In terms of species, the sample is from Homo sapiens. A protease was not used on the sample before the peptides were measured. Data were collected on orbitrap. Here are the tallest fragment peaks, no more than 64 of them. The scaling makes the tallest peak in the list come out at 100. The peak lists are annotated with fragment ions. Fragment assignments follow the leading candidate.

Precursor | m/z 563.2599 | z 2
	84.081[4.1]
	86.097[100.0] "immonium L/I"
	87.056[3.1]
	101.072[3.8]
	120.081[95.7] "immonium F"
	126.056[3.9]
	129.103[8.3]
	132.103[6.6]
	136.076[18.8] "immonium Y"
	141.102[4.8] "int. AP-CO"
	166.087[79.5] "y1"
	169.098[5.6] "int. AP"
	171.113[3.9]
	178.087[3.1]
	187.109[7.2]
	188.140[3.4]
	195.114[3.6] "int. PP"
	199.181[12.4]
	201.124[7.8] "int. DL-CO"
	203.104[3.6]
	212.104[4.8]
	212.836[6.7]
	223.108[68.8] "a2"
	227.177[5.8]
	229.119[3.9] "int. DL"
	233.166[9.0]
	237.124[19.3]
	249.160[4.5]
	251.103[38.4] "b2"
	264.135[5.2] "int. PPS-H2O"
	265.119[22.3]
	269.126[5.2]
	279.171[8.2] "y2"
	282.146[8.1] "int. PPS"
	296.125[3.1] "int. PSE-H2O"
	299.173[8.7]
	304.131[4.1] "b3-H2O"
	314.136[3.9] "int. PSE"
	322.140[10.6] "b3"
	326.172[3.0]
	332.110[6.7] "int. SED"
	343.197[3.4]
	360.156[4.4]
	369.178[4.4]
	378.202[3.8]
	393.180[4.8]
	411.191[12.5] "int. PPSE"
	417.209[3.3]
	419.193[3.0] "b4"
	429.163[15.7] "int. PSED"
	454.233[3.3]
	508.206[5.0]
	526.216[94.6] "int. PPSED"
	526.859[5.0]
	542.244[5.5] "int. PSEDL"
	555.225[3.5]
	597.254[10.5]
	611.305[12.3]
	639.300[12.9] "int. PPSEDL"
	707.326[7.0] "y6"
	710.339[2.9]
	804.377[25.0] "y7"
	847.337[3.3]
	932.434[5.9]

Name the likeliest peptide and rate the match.
SYAPPSEDLF
Confidence: very high

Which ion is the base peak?
m/z 86.097 corresponds to immonium L/I, i.e. the immonium ion of leucine or isoleucine.

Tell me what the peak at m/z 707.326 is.
m/z 707.326 is y6: the last 6 residues (PSEDLF), charge 1+.

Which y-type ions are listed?
y1, y2, y6 and y7.